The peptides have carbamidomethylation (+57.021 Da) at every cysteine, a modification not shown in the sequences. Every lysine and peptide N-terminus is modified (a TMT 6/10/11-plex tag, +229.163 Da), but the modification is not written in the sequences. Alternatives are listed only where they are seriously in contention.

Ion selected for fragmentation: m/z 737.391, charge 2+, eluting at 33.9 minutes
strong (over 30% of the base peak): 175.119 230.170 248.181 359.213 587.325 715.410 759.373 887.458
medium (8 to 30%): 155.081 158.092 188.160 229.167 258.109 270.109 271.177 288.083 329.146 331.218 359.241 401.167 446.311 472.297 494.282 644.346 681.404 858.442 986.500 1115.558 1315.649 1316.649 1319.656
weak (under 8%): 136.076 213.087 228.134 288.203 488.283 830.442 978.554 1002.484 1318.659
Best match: ELDGDVQEALR
Confidence in the match: 99%
Modified residues: only the fixed ones; Elemental formula: C59[13C]4H105N16[15N]O23; Intensity explained: 75%; Order taken from the database: none
Peak labels:
| m/z | ion |
|---|---|
| 759.373 | b5 |
| 230.170 | intact tag |
| 175.119 | y1 |
| 715.410 | y6 |
| 887.458 | y8 |
| 359.213 | b1 |
| 587.325 | b3 |
| 359.241 | y3 |
| 858.442 | b6 |
| 331.218 | a1 |
| 986.500 | b7 |
| 158.092 | y1-NH3 |
| 472.297 | b2 |
| 288.083 | internal DGD |
| 329.146 | internal QEA |
| 258.109 | internal QE |
| 271.177 | y2-NH3 |
| 644.346 | b4 |
| 401.167 | internal LDGD |
| 1002.484 | y9 |
| 830.442 | y7 |
| 228.134 | internal VQ |
| 288.203 | y2 |
| 488.283 | y4 |

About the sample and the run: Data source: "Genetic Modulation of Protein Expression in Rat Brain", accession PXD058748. The sample was taken from Rattus norvegicus. Proteins were cut into peptides with trypsin. Acquisition: HCD on Orbitrap Fusion.